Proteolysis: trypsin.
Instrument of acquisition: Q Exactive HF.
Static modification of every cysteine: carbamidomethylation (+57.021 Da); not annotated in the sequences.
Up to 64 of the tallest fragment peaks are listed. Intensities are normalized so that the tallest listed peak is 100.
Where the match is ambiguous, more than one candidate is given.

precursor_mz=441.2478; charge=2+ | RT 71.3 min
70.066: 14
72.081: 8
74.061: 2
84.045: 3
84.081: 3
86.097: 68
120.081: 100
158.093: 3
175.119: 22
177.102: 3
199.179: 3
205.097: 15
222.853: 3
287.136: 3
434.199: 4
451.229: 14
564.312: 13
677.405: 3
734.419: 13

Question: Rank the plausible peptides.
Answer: {"FGLLFER": "99%"}

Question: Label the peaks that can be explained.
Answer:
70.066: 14 none
72.081: 8 none
74.061: 2 none
84.045: 3 imm(E-H2O)
84.081: 3 none
86.097: 68 imm(L/I)
120.081: 100 imm(F)
158.093: 3 y1-NH3
175.119: 22 y1
177.102: 3 a2
199.179: 3 none
205.097: 15 b2
222.853: 3 none
287.136: 3 y2-NH3
434.199: 4 y3-NH3
451.229: 14 y3
564.312: 13 y4
677.405: 3 y5
734.419: 13 y6

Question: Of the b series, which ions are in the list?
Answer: b2.

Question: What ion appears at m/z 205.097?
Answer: For m/z 205.097, the assignment is b2: the first 2 residues (FG), charge 1+.